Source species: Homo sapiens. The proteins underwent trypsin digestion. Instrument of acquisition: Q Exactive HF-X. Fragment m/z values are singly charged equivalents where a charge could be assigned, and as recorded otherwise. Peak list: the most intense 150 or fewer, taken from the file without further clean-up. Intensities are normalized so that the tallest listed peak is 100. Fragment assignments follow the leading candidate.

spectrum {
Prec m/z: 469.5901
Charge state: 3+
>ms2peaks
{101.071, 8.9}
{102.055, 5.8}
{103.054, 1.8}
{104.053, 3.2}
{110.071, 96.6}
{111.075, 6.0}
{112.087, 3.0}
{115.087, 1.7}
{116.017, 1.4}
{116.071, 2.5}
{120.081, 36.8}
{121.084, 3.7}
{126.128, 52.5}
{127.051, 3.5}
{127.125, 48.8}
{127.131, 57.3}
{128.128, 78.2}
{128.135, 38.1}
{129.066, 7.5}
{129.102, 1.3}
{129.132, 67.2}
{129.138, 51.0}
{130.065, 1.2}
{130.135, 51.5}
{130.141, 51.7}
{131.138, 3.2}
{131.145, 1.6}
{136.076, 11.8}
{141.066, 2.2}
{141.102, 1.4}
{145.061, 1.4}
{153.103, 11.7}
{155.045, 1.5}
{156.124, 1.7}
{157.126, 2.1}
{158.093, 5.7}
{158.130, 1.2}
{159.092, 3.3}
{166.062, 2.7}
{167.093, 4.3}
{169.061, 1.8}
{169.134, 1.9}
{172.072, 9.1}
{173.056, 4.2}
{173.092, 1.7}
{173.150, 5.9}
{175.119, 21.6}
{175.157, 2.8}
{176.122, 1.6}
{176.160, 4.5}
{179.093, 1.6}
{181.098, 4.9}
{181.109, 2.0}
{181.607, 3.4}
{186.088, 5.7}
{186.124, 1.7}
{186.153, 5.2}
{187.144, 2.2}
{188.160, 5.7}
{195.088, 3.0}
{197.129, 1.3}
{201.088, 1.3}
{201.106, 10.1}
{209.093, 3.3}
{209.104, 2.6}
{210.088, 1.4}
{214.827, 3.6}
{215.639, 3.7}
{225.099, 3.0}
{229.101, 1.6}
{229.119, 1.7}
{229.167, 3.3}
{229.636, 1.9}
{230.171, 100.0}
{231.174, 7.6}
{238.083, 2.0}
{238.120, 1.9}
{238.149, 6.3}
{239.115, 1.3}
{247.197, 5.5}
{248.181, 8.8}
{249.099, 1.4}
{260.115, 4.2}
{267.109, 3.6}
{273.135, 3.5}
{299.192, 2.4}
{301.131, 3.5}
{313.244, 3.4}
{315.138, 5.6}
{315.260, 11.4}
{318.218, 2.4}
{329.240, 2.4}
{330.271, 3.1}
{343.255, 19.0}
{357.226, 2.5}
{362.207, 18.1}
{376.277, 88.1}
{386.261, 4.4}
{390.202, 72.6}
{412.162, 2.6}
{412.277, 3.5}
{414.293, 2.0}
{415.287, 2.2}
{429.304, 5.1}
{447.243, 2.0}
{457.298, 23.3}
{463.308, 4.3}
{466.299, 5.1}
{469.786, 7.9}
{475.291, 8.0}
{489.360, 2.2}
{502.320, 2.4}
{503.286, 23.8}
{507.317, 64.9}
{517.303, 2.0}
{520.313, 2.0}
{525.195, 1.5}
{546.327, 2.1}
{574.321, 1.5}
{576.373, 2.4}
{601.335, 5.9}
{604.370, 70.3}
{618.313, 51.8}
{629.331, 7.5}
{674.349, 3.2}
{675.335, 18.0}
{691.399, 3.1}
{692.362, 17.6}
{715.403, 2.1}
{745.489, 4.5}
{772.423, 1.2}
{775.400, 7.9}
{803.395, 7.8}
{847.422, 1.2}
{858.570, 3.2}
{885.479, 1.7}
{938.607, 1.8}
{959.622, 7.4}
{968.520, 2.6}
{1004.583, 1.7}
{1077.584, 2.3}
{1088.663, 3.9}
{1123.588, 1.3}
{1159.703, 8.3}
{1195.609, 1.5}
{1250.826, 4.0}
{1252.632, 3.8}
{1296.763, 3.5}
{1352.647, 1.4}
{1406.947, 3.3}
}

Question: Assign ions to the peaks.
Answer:
y1: 376.28
y2: 507.32
y3: 604.37
b1: 390.20
b2: 503.29
b3: 618.31
b4: 675.34
b5: 803.40
y4-NH3: 715.40
y5-NH3: 772.42
a1: 362.21
a2: 475.29
a5: 775.40
immonium Q: 101.07
immonium M: 104.05
tag ion: 230.17
tag reporter: 126.13
tag reporter: 127.13
tag reporter: 127.13
tag reporter: 128.13
tag reporter: 128.14
tag reporter: 129.13
tag reporter: 129.14
tag reporter: 130.14
tag reporter: 130.14
tag reporter: 131.14
tag reporter: 131.15
tag ion isotope: 231.17

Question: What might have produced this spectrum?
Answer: [+229.1629]-C[+57.0215]LDGQPMK[+229.1629]
Chance of being right: 99%

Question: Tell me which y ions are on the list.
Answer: y1, y2 and y3.

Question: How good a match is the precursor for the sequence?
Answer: Calculated m/z 469.5894 implies an error of +1.5 ppm.

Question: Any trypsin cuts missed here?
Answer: No, none.

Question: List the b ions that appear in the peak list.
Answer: b1, b2, b3, b4 and b5.